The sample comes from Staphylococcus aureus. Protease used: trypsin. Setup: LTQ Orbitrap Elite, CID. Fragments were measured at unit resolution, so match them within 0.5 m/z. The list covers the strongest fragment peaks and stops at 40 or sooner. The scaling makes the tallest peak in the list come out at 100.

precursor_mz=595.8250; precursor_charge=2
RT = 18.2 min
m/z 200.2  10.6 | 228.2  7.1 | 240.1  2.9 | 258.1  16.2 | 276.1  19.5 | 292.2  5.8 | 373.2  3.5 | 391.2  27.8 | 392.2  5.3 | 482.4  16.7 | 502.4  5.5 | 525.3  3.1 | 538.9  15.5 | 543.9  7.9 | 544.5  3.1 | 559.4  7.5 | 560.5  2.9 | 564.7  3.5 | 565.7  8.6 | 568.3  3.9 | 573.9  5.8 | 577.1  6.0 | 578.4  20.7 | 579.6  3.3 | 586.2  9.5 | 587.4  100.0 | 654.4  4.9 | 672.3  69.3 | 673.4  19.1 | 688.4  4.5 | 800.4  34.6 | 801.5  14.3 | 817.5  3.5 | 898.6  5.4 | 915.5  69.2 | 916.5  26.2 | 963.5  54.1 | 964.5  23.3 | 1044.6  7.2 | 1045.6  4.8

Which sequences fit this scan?
YNLKLGEEPK, 98%

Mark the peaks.
y6 = 672.3; y7 = 800.4; b3 = 391.2; y6 isotope = 673.4; b9 = 1044.6; b3 isotope = 392.2; y6-H2O = 654.4; b9 isotope = 1045.6

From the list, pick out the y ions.
y6 and y7.

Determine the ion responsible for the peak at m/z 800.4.
The signal at m/z 800.4 is annotated y7: the last 7 residues (KLGEEPK), charge 1+.